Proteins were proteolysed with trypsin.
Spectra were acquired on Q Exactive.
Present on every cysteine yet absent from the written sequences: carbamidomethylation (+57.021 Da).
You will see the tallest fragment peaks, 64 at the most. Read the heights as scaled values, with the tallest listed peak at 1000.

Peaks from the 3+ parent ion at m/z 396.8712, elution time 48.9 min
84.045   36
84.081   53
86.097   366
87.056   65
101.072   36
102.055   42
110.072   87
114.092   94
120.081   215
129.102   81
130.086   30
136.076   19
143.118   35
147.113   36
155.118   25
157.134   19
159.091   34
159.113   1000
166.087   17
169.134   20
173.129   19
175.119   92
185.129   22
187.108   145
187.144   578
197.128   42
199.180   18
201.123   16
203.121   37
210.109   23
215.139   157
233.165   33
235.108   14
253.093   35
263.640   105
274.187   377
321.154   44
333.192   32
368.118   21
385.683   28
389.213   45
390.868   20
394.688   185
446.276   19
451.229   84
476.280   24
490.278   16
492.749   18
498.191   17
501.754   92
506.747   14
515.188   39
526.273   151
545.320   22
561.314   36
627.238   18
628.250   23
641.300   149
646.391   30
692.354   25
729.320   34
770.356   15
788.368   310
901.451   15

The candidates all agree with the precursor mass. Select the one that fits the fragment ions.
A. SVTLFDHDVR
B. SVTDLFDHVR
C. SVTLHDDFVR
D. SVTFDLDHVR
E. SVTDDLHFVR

Candidate A. Matching b and y ions: 13 for A, 8 for B, 8 for C, 8 for D and 6 for E.

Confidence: very high, 99%
Fragment matches:
- 86.097: imm L/I
- 110.072: imm H
- 120.081: imm F
- 159.113: a2
- 173.129: internal-VT-CO
- 175.119: y1
- 187.108: b2
- 187.144: internal-TL-CO
- 197.128: internal-TL-H2O
- 201.123: internal-VT
- 215.139: internal-TL
- 253.093: internal-DH
- 263.640: y4^2
- 274.187: y2
- 321.154: y5^2
- 368.118: internal-DHD
- 385.683: y6-H2O^2
- 389.213: y3
- 390.868: precursor-H2O^3
- 394.688: y6^2
- 451.229: y7^2
- 492.749: y8-H2O^2
- 501.754: y8^2
- 515.188: internal-FDHD
- 526.273: y4
- 641.300: y5
- 770.356: y6-H2O
- 788.368: y6
- 901.451: y7